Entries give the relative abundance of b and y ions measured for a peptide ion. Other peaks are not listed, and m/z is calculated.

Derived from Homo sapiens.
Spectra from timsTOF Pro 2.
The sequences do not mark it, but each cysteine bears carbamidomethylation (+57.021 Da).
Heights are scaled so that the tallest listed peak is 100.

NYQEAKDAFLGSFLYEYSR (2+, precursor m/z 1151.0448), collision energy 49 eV
830.40[100] "y6+"|425.21[82] "y3+"|
1067.48[79] "b9+"|849.37[61] "b7+"|
1064.50[52] "y8+"|1121.53[47] "y9+"|
717.32[42] "y5+"

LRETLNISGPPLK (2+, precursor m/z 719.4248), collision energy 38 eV
1081.60[100] "b10+"|454.30[98] "y4+"|
711.44[88] "y7+"|1291.74[88] "b12+"|
984.55[9] "b9+"

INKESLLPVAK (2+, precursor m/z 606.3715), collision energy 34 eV
414.27[100] "y4+"|485.27[90] "b4+"|
527.36[86] "y5+"|640.44[85] "y6+"|
572.30[77] "b5+"|317.22[76] "y3+"|
685.39[74] "b6+"|727.47[69] "y7+"|
994.59[63] "b9+"|798.47[62] "b7+"|
895.52[62] "b8+"|1065.63[47] "b10+"|
856.51[45] "y8+"|984.61[38] "y9+"|
1098.65[33] "y10+"

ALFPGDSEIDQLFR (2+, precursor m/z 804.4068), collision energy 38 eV
817.37[100] "b8+"|332.20[55] "b3+"|
791.44[52] "y6+"|1276.62[52] "y11+"|
601.30[52] "b6+"|563.33[46] "y4+"|
678.36[39] "y5+"|688.33[31] "b7+"|
920.48[31] "y7+"|1179.56[28] "y10+"|
1122.54[23] "y9+"|1007.52[5] "y8+"

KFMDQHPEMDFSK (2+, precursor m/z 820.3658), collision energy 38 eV
381.21[100] "y3+"|496.24[69] "y4+"|
853.38[68] "y7+"|756.32[58] "y6+"|
1013.45[57] "b8+"|1493.62[57] "b12+"|
627.28[54] "y5+"|522.24[50] "b4+"|
1511.63[48] "y12+"|650.30[46] "b5+"|
787.36[41] "b6+"|1233.52[41] "y10+"

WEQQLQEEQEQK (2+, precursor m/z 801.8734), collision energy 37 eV
813.39[100] "b6+"|661.32[93] "y5+"|
1199.53[92] "b9+"|275.17[86] "y2+"|
942.43[81] "b7+"|1456.63[78] "b11+"|
918.42[73] "y7+"|790.36[71] "y6+"|
1031.50[71] "y8+"|572.25[60] "b4+"|
685.33[60] "b5+"|1287.62[57] "y10+"|
316.13[55] "b2+"|404.21[50] "y3+"|
1416.66[43] "y11+"|444.19[35] "b3+"